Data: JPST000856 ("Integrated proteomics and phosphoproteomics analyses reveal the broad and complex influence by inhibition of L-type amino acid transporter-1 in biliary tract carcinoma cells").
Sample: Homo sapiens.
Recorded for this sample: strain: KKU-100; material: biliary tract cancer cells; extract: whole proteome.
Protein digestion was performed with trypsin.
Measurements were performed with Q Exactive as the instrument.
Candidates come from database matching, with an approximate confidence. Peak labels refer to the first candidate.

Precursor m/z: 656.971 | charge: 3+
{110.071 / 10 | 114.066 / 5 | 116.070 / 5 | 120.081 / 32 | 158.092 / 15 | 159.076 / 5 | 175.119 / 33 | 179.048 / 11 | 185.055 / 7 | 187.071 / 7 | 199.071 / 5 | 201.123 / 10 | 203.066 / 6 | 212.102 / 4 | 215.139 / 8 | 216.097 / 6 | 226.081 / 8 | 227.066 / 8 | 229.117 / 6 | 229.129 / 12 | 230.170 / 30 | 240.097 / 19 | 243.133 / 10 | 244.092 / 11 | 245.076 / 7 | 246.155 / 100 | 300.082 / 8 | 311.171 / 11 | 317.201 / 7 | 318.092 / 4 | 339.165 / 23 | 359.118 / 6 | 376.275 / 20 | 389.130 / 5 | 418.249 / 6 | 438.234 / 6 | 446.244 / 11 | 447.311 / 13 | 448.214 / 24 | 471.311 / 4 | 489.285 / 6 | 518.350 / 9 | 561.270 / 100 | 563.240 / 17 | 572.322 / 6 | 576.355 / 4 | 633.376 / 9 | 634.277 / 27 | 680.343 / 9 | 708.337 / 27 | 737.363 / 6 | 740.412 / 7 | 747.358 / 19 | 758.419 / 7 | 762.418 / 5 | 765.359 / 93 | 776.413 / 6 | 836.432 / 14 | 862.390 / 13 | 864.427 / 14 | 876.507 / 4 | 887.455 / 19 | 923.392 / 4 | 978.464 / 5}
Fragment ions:
y1 175.119
y2 246.155
y4 448.214
y5 563.240
y6 634.277
y7 747.358
y8 862.390
b1 317.201
b2 446.244
b3 561.270
b4 708.337
b5 765.359
b6 864.427
b7 978.464
y1-17 158.092
y2-17 229.129
y4-17^2 216.097
a2 418.249
a4 680.343
a5 737.363
a6 836.432
int(AD-28) 159.076
int(DS-18) 185.055
int(AD) 187.071
int(DL-28) 201.123
int(DS) 203.066
int(NE-18) 226.081
int(ED-18) 227.066
int(DL) 229.117
int(NE) 244.092
int(ED) 245.076
int(DSD-18) 300.082
int(DSD) 318.092
int(NED) 359.118
int(ADSD) 389.130
immonium F 120.081
intact tag 230.170
Putative peptide: [TMT6plex]-SEDFGVNEDLADSDAR
Match confidence: 99%
Mods: a TMT 6/10/11-plex tag on the N-terminus | Elemental formula: C78[13C]4H126N21[15N]O34 | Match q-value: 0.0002 | Source protein: Annexin A1 (ANXA1, P04083) | Protein's organism: Homo sapiens